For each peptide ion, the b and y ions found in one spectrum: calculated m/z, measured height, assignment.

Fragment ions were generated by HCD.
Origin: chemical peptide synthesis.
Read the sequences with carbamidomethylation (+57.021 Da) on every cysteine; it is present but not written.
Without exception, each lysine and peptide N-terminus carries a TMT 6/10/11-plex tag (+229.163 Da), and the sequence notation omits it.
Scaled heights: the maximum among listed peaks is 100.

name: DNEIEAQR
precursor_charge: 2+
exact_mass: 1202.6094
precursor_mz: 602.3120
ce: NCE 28
m/e       Abund     assignment
=============================
175.119   100       y1
303.178   7         y2
345.197   50        b1
374.215   96        y3
459.240   10        b2
503.257   8         y4
588.283   56        b3
616.341   25        y5
701.367   38        b4
745.384   7         y6
830.409   76        b5
859.427   32        y7
901.446   31        b6
1029.505  27        b7
//

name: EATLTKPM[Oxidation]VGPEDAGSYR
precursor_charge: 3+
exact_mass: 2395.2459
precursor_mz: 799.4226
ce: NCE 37
m/e       Abund     assignment
=============================
175.119   28        y1
338.182   4         y2
359.213   31        b1
425.214   2         y3
430.250   17        b2
482.236   4         y4
531.298   22        b3
551.847   70        b6++
553.273   100       y5
600.374   5         b7++
644.382   17        b4
668.300   10        y6
673.891   6         b8++
723.426   3         b9++
745.429   16        b5
751.936   4         b10++
894.395   10        y8
922.497   4         b13++
951.417   21        y9
1050.485  7         y10
1102.687  4         b6
1111.574  2         b17++
1294.573  3         y12
//

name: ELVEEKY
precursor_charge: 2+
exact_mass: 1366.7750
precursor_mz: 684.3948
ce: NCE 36
m/e       Abund     assignment
=============================
182.081   1         y1
359.213   100       b1
472.297   88        b2
539.339   53        y2
571.365   65        b3
593.858   24        b6++
668.382   43        y3
700.408   61        b4
797.424   49        y4
829.450   43        b5
896.493   38        y5
1009.577  40        y6
//

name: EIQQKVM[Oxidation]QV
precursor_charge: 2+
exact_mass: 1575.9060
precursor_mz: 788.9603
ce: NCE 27
m/e       Abund     assignment
=============================
359.213   50        b1
393.180   17        y3
472.297   33        b2
543.340   33        b5++
592.874   67        b6++
600.355   17        b3
666.391   67        b7++
728.414   17        b4
730.421   100       b8++
//

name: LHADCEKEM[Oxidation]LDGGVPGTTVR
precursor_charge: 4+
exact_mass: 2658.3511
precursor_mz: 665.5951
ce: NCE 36
m/e       Abund     assignment
=============================
175.119   11        y1
240.660   7         b2++
274.187   2         y2
276.179   3         b3++
315.682   40        y6++
333.692   13        b4++
343.254   7         b1
375.235   3         y3
413.708   4         b5++
438.241   9         b7+++
476.283   6         y4
478.229   5         b6++
480.313   11        b2
481.255   26        b8+++
530.267   18        b9+++
533.304   26        y5
536.293   1         y11++
551.350   4         b3
567.962   2         b10+++
606.304   8         b11+++
625.311   5         b12+++
630.357   100       y6
644.318   5         b13+++
656.858   12        b7++
666.377   97        b4
721.379   10        b8++
729.425   3         y7
786.447   4         y8
794.897   7         b9++
826.408   2         b5
843.468   12        y9
851.439   1         b10++
852.961   1         y14++
908.952   4         b11++
937.463   3         b12++
955.451   2         b6
958.495   10        y10
965.974   14        b13++
1015.508  3         b14++
1071.579  2         y11
//

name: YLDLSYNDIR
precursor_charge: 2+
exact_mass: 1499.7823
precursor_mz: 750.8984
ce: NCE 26
m/e       Abund     assignment
=============================
175.119   7         y1
288.203   100       y2
393.234   8         b1
403.230   1         y3
506.318   4         b2
621.345   25        b3
680.336   1         y5
734.429   5         b4
767.368   2         y6
821.461   6         b5
880.452   19        y7
984.524   2         b6
995.479   4         y8
1098.567  2         b7
1108.563  6         y9
1213.594  75        b8
1326.678  4         b9
//

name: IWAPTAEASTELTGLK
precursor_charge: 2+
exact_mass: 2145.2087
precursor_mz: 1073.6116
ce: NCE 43
m/e       Abund     assignment
=============================
343.254   100       b1
376.276   35        y1
489.360   9         y2
529.334   66        b2
546.381   22        y3
600.371   37        b3
647.429   18        y4
697.423   1         b4
760.513   9         y5
798.471   6         b5
869.508   4         b6
889.556   5         y6
990.603   4         y7
998.551   6         b7
1069.588  3         b8
1077.635  5         y8
1148.672  6         y9
1156.620  1         b9
1277.715  1         y10
1348.752  2         y11
1386.710  1         b11
1546.853  3         y13
1617.890  1         y14
//

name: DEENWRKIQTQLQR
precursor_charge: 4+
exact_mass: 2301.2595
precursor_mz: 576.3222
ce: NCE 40
m/e       Abund     assignment
=============================
175.119   100       y1
303.178   13        y2
345.197   39        b1
416.262   13        y3
472.926   5         b7+++
474.240   31        b2
510.621   5         b8+++
529.321   6         y10+++
530.256   12        b6++
544.320   22        y4
553.307   13        b9+++
567.335   19        y11+++
586.990   16        b10+++
603.282   33        b3
610.350   11        y12+++
622.388   25        y8++
629.676   35        b11+++
645.368   31        y5
653.364   24        y13+++
667.370   10        b12+++
710.057   26        b13+++
717.325   21        b4
773.426   23        y6
829.457   5         b9++
879.981   2         b10++
886.510   10        y7
903.405   4         b5
944.010   4         b11++
1059.506  2         b6
//

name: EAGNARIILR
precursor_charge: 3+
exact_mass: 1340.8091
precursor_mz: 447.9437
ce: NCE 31
m/e       Abund     assignment
=============================
175.119   100       y1
288.203   20        y2
401.287   40        y3
414.730   60        b6++
471.272   40        b7++
487.271   40        b3
492.309   60        y9++
514.371   60        y4
527.814   80        b8++
584.356   80        b9++
601.314   40        b4
//

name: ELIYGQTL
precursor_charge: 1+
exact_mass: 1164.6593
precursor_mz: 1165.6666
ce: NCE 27
m/e       Abund     assignment
=============================
359.213   18        b1
472.297   48        b2
581.293   3         y5
585.381   100       b3
694.377   3         y6
748.444   68        b4
805.466   29        b5
807.461   3         y7
933.524   57        b6
1034.572  34        b7
//

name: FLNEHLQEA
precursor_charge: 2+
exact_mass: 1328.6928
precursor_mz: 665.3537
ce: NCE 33
m/e       Abund     assignment
=============================
219.098   1         y2
347.156   9         y3
377.239   3         b1
435.737   100       b5++
460.240   2         y4
490.323   4         b2
492.279   39        b6++
556.309   55        b7++
597.299   3         y5
604.366   7         b3
620.830   22        b8++
733.408   39        b4
870.467   21        b5
983.551   9         b6
//

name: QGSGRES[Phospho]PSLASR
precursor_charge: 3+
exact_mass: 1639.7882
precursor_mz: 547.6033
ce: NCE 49
m/e       Abund     assignment
=============================
175.119   100       y1
262.151   15        y2
333.188   25        y3
358.206   42        b5++
415.250   23        b2
422.727   11        b6++
446.272   21        y4
502.282   33        b3
533.304   32        y5
559.304   33        b4
630.357   59        y6
//